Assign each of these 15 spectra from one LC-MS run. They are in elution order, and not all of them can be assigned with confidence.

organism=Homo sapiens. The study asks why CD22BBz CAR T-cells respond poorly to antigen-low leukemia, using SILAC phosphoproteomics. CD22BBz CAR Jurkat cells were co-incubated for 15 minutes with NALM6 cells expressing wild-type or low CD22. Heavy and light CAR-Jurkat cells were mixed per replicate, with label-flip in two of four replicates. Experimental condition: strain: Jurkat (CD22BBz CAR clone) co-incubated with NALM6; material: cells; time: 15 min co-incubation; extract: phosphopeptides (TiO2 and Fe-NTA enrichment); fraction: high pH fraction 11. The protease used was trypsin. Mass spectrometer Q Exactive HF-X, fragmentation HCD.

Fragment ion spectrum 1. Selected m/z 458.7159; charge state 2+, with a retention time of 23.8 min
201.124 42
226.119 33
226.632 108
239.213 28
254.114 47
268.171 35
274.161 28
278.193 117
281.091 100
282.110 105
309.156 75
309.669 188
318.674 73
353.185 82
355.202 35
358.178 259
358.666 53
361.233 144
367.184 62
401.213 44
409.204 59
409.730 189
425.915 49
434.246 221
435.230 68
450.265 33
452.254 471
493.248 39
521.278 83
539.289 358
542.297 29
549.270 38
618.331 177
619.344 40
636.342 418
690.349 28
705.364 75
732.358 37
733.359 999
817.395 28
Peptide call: LS(ph)PSPSSR(+6) (confident)
Labelled peaks:
  226.632 y(4)(2+)
  268.171 y(2)
  281.091 b(2)
  309.669 y(6)-H2O(2+)
  318.674 y(6)(2+)
  353.185 y(7)-H3PO4(2+)
  355.202 y(3)
  409.730 precursor-H3PO4(2+)
  434.246 y(4)-H2O
  435.230 y(4)-NH3
  452.254 y(4)
  521.278 y(5)-H2O
  539.289 y(5)
  618.331 y(6)-H2O
  636.342 y(6)
  705.364 y(7)-H3PO4

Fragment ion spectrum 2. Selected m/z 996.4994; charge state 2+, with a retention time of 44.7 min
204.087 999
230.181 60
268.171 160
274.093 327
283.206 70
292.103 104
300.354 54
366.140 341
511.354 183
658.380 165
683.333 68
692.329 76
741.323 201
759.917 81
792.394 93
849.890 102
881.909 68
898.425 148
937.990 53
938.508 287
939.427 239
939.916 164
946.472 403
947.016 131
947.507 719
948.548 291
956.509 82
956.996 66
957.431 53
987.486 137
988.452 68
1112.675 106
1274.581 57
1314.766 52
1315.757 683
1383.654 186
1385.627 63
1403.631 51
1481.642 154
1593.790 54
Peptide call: K(+4)PAPLPPSSS(ph)PGPPSQDSR(+6) (likely); or K(+4)PAPLPPS(ph)SSPGPPSQDSR(+6) (unlikely); or K(+4)PAPLPPSS(ph)SPGPPSQDSR(+6) (unlikely)
The peaks do not settle the modification site.
Labelled peaks (first sequence):
  230.181 b(2)
  268.171 y(2)
  283.206 b(3)-H2O
  511.354 b(5)
  692.329 y(14)-H3PO4(2+)
  741.323 y(14)(2+)
  792.394 y(7)
  881.909 y(17)(2+)
  946.472 y(9)
  947.507 precursor-H3PO4(2+)
  948.548 b(10)-H3PO4
  987.486 precursor-H2O(2+)
  1383.654 y(14)-H3PO4
  1481.642 y(14)
  1593.790 y(16)-H3PO4

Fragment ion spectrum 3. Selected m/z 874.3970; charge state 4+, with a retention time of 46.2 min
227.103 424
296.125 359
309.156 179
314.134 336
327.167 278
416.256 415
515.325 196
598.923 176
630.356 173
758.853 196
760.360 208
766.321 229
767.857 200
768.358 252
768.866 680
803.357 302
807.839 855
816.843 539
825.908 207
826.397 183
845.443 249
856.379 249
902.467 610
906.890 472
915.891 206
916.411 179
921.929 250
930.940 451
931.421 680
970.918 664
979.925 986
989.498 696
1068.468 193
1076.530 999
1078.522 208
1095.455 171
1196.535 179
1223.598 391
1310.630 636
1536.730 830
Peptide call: R(+6)TNSDS(ph)ALHQSTM(ox)TPTQPESFSSGSQDVHQK(+4) (possible); or R(+6)TNS(ph)DSALHQSTM(ox)TPTQPESFSSGSQDVHQK(+4) (unlikely); or R(+6)T(ph)NSDSALHQSTM(ox)TPTQPESFSSGSQDVHQK(+4) (unlikely)
The peaks do not settle the modification site.
Labelled peaks (first sequence):
  227.103 int. PE
  296.125 int. PES-H2O
  309.156 int. PTQ-H2O
  314.134 int. PES
  327.167 int. PTQ
  416.256 y(3)
  515.325 y(4)
  630.356 y(5)
  760.360 y(14)-NH3(2+)
  766.321 b(13)(2+)
  767.857 b(14)-H3PO4(2+)
  768.358 b(14)-H3PO4(2+)+i
  768.866 y(14)(2+)
  807.839 b(14)-H2O(2+)
  816.843 b(14)(2+)
  845.443 y(7)
  902.467 y(8)
  906.890 b(16)-H2O(2+)
  915.891 b(16)(2+)
  930.940 b(17)-H3PO4(2+)
  970.918 b(17)-H2O(2+)
  979.925 b(17)(2+)
  989.498 y(9)
  1068.468 b(9)
  1076.530 y(10)
  1223.598 y(11)
  1310.630 y(12)
  1536.730 y(14)

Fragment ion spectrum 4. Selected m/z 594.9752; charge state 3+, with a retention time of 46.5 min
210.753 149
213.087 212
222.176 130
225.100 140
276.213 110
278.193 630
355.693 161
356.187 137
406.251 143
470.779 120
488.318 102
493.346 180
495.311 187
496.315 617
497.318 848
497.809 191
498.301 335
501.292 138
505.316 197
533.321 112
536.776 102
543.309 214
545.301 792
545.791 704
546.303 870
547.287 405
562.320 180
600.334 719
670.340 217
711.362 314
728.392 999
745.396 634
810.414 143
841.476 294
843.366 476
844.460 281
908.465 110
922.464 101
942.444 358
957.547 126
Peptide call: R(+6)LSTS(ph)PDVIQGHQPR(+6) (likely); or R(+6)LST(ph)SPDVIQGHQPR(+6) (unlikely); or R(+6)LS(ph)TSPDVIQGHQPR(+6) (unlikely)
The peaks do not settle the modification site.
Labelled peaks (first sequence):
  213.087 int. PD
  276.213 b(2)
  278.193 y(2)
  356.187 y(6)-NH3(2+)
  406.251 y(3)
  470.779 y(8)(2+)
  533.321 b(5)-H3PO4
  543.309 y(4)
  562.320 precursor-H3PO4(3+)
  600.334 y(5)
  711.362 y(6)-NH3
  728.392 y(6)
  745.396 b(7)-H3PO4
  841.476 y(7)
  843.366 b(7)
  844.460 b(8)-H3PO4
  942.444 b(8)
  957.547 b(9)-H3PO4

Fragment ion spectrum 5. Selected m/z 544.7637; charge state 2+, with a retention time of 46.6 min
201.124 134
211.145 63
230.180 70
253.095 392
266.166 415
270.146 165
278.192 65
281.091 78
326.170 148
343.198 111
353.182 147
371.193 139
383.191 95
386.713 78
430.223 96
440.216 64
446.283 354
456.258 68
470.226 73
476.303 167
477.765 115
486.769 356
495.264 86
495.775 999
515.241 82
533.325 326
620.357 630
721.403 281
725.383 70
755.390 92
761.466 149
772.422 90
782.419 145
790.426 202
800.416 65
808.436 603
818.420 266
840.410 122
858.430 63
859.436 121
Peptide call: S(ph)ISTSGPLDK(+4) (probable)
Labelled peaks:
  201.124 int. IS
  211.145 int. PL
  253.095 a(2)
  266.166 y(2)
  270.146 b(3)-H3PO4
  281.091 b(2)
  326.170 int. PLD
  371.193 b(4)-H3PO4
  383.191 int. GPLD
  476.303 y(4)
  495.775 precursor-H3PO4(2+)
  533.325 y(5)
  620.357 y(6)
  721.403 y(7)
  725.383 b(8)-H3PO4
  790.426 y(8)-H2O
  808.436 y(8)
  840.410 b(9)-H3PO4

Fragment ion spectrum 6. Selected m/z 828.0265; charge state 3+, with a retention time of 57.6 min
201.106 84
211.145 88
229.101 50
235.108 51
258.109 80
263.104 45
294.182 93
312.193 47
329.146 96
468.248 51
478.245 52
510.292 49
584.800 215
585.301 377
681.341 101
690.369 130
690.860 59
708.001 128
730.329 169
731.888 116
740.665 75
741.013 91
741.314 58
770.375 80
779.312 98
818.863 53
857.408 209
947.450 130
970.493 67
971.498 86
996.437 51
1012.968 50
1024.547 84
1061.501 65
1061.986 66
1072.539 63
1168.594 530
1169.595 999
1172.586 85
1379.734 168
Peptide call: FDPMGQQTC(cam)SAHPAR(+6)FS(ph)PDDK(+4) (probable)
Labelled peaks:
  235.108 a(2)
  263.104 b(2)
  478.245 y(4)
  947.450 y(17)-H3PO4(2+)
  996.437 y(17)(2+)
  1012.968 y(18)-H3PO4(2+)
  1024.547 y(9)-H3PO4
  1061.501 y(19)-H3PO4(2+)

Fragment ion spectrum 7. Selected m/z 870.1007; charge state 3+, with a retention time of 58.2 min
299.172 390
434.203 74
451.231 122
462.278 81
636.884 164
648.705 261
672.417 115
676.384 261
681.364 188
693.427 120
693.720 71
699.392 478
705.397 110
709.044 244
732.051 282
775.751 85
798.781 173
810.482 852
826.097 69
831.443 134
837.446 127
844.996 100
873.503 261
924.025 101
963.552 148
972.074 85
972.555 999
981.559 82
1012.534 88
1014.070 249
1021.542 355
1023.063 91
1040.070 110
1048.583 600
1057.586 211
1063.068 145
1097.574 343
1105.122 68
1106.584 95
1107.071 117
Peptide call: GQLST(ph)PTGS(ph)PHLTTVHR(+6)PLPPSR(+6) (probable); or GQLS(ph)TPTGS(ph)PHLTTVHR(+6)PLPPSR(+6) (unlikely)
The peaks do not settle the modification site.
Labelled peaks (first sequence):
  299.172 b(3)
  462.278 y(4)
  636.884 y(11)(2+)
  672.417 y(6)
  693.427 y(12)(2+)
  810.482 y(14)(2+)
  837.446 precursor-H3PO4(3+)
  844.996 y(15)-H3PO4(2+)
  873.503 y(16)-H3PO4(2+)
  924.025 y(17)-H3PO4(2+)
  972.555 y(18)-H3PO4(2+)
  1012.534 y(18)-H2O(2+)
  1021.542 y(18)(2+)
  1063.068 y(19)-H3PO4(2+)
  1106.584 y(20)-H3PO4(2+)

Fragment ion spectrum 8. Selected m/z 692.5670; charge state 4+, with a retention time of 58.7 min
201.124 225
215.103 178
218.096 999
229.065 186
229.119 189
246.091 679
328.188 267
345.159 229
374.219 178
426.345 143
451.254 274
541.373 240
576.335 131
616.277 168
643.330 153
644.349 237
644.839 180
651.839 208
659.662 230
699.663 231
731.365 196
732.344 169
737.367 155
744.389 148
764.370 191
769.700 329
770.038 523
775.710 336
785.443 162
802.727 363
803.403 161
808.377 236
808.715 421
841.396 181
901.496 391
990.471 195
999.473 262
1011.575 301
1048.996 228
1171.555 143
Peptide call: NMVDLVNTHHLHSSS(ph)DDEDDR(+6)LK(+4) (unlikely); or NMVDLVNTHHLHS(ph)SSDDEDDR(+6)LK(+4) (unlikely); or NMVDLVNTHHLHSS(ph)SDDEDDR(+6)LK(+4) (unlikely); or NMVDLVNT(ph)HHLHSSSDDEDDR(+6)LK(+4) (unlikely)
The peaks do not settle the modification site.
Labelled peaks (first sequence):
  201.124 int. DL-CO
  215.103 int. VD
  218.096 a(2)
  229.065 b(2)-NH3
  229.119 int. DL
  246.091 b(2)
  328.188 int. VDL
  345.159 b(3)
  426.345 y(3)
  541.373 y(4)
  732.344 y(18)(3+)
  770.038 y(19)(3+)
  785.443 y(6)
  808.377 y(20)(3+)
  808.715 y(20)(3+)+i
  841.396 y(21)(3+)
  999.473 y(17)-H3PO4(2+)
  1048.996 y(18)-H3PO4(2+)
  1171.555 y(10)-H3PO4

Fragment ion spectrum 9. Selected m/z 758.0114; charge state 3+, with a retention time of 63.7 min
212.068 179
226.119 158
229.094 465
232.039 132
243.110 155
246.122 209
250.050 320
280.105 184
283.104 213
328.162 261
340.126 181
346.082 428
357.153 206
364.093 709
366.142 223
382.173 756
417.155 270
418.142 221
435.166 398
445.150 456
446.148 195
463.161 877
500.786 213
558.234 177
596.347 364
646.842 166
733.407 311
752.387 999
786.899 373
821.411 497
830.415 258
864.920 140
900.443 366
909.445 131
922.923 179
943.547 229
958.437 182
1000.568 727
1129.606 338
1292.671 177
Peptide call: NGGQASSS(ph)PNYEGPLHSLQSR(+6) (confident)
Labelled peaks:
  212.068 b(3)-NH3
  229.094 b(3)
  243.110 int. GGQ
  340.126 b(4)-NH3
  357.153 b(4)
  500.786 y(9)(2+)
  596.347 y(5)
  646.842 y(11)(2+)
  733.407 y(6)
  752.387 y(13)(2+)
  786.899 y(14)-H3PO4(2+)
  830.415 y(15)-H3PO4(2+)
  909.445 y(17)-H3PO4(2+)
  922.923 y(16)(2+)
  943.547 y(8)
  958.437 y(17)(2+)
  1000.568 y(9)
  1129.606 y(10)
  1292.671 y(11)

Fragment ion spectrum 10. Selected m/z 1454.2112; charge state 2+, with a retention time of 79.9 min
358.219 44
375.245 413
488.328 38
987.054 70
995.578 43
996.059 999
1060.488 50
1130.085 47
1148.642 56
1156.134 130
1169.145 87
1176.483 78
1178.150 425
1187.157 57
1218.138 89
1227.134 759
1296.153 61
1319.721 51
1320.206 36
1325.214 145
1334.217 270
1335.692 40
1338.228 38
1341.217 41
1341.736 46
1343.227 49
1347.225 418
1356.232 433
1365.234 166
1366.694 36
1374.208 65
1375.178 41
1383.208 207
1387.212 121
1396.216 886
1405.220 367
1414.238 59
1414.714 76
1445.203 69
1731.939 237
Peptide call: TVSS(ph)PPTS(ph)PR(+6)PGSAATVSASTSNIIPPR(+6) (likely)
Labelled peaks:
  358.219 y(3)-NH3
  375.245 y(3)
  488.328 y(4)
  987.054 y(20)-H2O(2+)
  996.059 y(20)(2+)
  1130.085 y(22)(2+)
  1148.642 y(11)
  1176.483 b(10)
  1178.150 y(24)-H3PO4(2+)
  1218.138 y(24)-H2O(2+)
  1227.134 y(24)(2+)
  1405.220 precursor-H3PO4(2+)
  1445.203 precursor-H2O(2+)
  1731.939 y(18)

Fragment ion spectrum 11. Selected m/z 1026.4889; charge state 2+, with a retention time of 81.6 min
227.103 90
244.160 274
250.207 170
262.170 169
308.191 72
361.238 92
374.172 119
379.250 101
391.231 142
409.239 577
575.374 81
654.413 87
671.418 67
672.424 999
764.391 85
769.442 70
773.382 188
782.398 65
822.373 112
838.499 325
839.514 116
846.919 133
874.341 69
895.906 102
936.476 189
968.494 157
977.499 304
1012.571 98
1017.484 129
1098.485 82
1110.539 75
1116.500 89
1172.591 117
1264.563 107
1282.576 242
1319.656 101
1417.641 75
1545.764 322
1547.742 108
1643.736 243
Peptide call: EK(+4)FPEFC(cam)SSPS(ph)PPVEVK(+4) (confident)
Labelled peaks:
  227.103 int. PE
  244.160 b(2)-H2O
  250.207 y(2)
  262.170 b(2)
  361.238 y(3)-H2O
  374.172 int. FPE
  379.250 y(3)
  391.231 b(3)-H2O
  409.239 b(3)
  575.374 y(5)
  654.413 y(6)-H2O
  672.424 y(6)
  764.391 b(6)-H2O
  773.382 y(14)-H3PO4(2+)
  782.398 b(6)
  822.373 y(14)(2+)
  838.499 y(8)-H3PO4
  846.919 y(15)-H3PO4(2+)
  895.906 y(15)(2+)
  936.476 y(8)
  977.499 precursor-H3PO4(2+)
  1012.571 y(10)-H3PO4
  1017.484 precursor-H2O(2+)
  1098.485 b(9)-H2O
  1110.539 y(10)
  1116.500 b(9)
  1172.591 y(11)-H3PO4
  1282.576 b(11)-H3PO4
  1319.656 y(12)-H3PO4
  1417.641 y(12)
  1545.764 y(14)-H3PO4
  1643.736 y(14)

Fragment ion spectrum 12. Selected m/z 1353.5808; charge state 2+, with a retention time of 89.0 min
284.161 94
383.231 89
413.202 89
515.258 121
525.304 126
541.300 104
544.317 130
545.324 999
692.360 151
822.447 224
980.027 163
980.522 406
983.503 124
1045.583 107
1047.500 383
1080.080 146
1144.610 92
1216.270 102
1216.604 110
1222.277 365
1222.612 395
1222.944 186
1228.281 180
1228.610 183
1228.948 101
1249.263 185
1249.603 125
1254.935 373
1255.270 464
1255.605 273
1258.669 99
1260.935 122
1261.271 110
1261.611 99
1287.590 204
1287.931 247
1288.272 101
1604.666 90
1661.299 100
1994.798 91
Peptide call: TLSVAAAFNEDEDS(ph)EPEEM(ox)PPEAK(+4) (possible)
Labelled peaks:
  284.161 b(3)-H2O
  383.231 b(4)-H2O
  525.304 b(6)-H2O
  545.324 y(5)
  692.360 y(6)
  983.503 y(9)-CH4SO
  1047.500 y(9)
  1604.666 y(14)-H3PO4
  1994.798 y(17)-H3PO4

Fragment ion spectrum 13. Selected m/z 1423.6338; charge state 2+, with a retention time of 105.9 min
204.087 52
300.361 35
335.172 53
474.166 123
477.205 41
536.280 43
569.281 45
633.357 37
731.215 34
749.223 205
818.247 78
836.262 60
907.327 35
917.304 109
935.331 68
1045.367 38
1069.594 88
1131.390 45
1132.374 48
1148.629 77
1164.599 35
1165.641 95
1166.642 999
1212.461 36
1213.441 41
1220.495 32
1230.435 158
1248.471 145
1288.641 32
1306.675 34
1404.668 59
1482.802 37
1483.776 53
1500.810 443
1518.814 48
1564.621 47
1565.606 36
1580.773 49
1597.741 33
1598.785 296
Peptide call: QGQPTC(cam)DC(cam)DSVPPGT(ph)PPPIESFTFK(+4) (possible)
Labelled peaks:
  474.166 int. PTC(cam)D
  633.357 y(5)
  749.223 int. PTC(cam)DC(cam)D
  1069.594 y(9)
  1131.390 b(10)-H2O
  1132.374 b(10)-NH3
  1148.629 y(10)-H2O
  1166.642 y(10)
  1248.471 b(11)
  1404.668 y(12)
  1500.810 y(14)-H3PO4
  1580.773 y(14)-H2O
  1598.785 y(14)

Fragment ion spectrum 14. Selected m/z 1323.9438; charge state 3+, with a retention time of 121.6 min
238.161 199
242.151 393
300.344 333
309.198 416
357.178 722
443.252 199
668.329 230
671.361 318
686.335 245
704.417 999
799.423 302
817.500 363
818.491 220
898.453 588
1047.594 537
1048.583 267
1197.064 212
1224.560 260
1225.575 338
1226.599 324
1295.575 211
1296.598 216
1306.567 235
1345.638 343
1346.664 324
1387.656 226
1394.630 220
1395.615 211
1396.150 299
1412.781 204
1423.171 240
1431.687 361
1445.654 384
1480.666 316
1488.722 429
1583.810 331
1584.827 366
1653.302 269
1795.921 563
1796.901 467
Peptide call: LQDISELLATGAGLS(ph)ES(ph)EAEPDGDHNITELPQAVAGR(+6) (likely); or LQDISELLAT(ph)GAGLS(ph)ESEAEPDGDHNITELPQAVAGR(+6) (unlikely); or LQDISELLAT(ph)GAGLSES(ph)EAEPDGDHNITELPQAVAGR(+6) (unlikely)
The peaks do not settle the modification site.
Labelled peaks (first sequence):
  238.161 y(2)
  242.151 b(2)
  309.198 y(3)
  357.178 b(3)
  443.252 int. ISEL
  668.329 b(6)-H2O
  686.335 b(6)
  704.417 y(7)
  799.423 b(7)
  817.500 y(8)
  898.453 y(17)(2+)
  1047.594 y(10)
  1394.630 y(27)-H3PO4(2+)
  1480.666 y(29)-H3PO4(2+)
  1583.810 y(15)
  1584.827 y(15)+i
  1795.921 y(17)

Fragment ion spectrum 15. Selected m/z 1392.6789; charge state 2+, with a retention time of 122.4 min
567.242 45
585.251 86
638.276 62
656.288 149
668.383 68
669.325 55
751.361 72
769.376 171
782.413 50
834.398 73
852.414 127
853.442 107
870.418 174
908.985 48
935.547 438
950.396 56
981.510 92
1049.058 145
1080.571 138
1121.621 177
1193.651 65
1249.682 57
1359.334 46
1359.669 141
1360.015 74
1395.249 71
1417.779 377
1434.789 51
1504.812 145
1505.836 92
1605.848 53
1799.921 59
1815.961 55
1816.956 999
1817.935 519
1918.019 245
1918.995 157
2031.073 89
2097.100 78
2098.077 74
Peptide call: TGS(ph)LDEALTPNTSPAQWPGITC(cam)LIR(+6) (possible); or T(ph)GSLDEALTPNTSPAQWPGITC(cam)LIR(+6) (unlikely)
The peaks do not settle the modification site.
Labelled peaks (first sequence):
  585.251 b(6)-H3PO4
  656.288 b(7)-H3PO4
  668.383 y(5)
  769.376 b(8)-H3PO4
  870.418 b(9)-H3PO4
  908.985 y(16)(2+)
  935.547 y(8)
  950.396 b(9)-H2O
  1121.621 y(9)
  1249.682 y(10)
  1417.779 y(12)
  1504.812 y(13)
  1605.848 y(14)
  1799.921 y(16)-NH3
  1816.956 y(16)
  1918.019 y(17)
  2031.073 y(18)